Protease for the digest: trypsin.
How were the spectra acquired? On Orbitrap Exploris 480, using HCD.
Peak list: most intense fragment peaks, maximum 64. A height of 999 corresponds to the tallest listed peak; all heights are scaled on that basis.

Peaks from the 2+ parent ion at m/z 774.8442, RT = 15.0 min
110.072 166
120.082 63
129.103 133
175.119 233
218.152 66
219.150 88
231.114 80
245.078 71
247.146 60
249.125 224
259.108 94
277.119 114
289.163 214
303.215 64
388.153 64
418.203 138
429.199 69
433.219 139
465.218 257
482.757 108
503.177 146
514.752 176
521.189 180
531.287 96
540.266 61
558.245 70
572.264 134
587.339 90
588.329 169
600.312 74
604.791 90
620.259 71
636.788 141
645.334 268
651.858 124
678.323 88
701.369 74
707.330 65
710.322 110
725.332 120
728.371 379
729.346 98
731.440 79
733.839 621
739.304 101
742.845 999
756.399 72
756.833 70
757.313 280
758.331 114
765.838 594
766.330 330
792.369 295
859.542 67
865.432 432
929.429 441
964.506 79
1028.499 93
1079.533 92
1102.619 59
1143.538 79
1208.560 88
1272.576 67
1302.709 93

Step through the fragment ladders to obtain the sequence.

With a charge of 2+, the precursor at m/z 774.8442 amounts to 1547.674 Da as a neutral molecule.

Here is the y series, read from the C-terminus and starting from water plus a proton (19.018):
y1 175.119: +156.101 = R
y2 289.163: +114.044 = N
y3 418.203: +129.040 = E
y4 531.287: +113.084 = L/I
y5 645.334: +114.047 = N
y6 792.369: +147.035 = M(+15.99)
y7 929.429: +137.060 = H
y8 1028.499: +99.070 = V
y10 1272.576: +244.077 = a mass that would fit D + E, or M(+15.99) + P
Difference between MH+ and the last y ion: 276.11 = a mass that would fit E + F

The b ladder begins at 1.007 (a proton) and is read from the N-terminus:
b2 277.119: +276.112 = a mass that would fit E + F
b4 521.189: +244.070 = a mass that would fit D + E, or M(+15.99) + P
b5 620.259: +99.070 = V
b6 757.313: +137.054 = H

What the steps support is <276.112><244.070>VHM(ox)NLENR; they leave the rest open. I and L are not distinguished.

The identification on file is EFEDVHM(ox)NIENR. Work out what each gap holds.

276.112 = EF (calculated 276.111)
244.070 = ED (calculated 244.070)
Its calculated mass is 1547.667 Da, and the precursor gives 1547.674.

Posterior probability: 99%
Annotation:
y1: 175.12
y2: 289.16
y3: 418.20
y4: 531.29
y5: 645.33
y6: 792.37
y7: 929.43
y7^2+: 465.22
y8: 1028.50
y8^2+: 514.75
y9^2+: 572.26
y10: 1272.58
y10^2+: 636.79
y11^2+: 710.32
b2: 277.12
b4: 521.19
b5: 620.26
b6: 757.31
y6-CH4SO: 728.37
y7-CH4SO: 865.43
y7-CH4SO^2+: 433.22
y8-CH4SO: 964.51
y8-CH4SO^2+: 482.76
y9-CH4SO: 1079.53
y9-CH4SO^2+: 540.27
y10-CH4SO^2+: 604.79
y11-CH4SO^2+: 678.32
b2-H2O: 259.11
b3-H2O: 388.15
b4-H2O: 503.18
b6-H2O: 739.30
a2: 249.13
prec-CH4SO^2+: 742.85
prec-H2O^2+: 765.84
prec-NH3^2+: 766.33
internal-ED: 245.08
imm H: 110.07
imm F: 120.08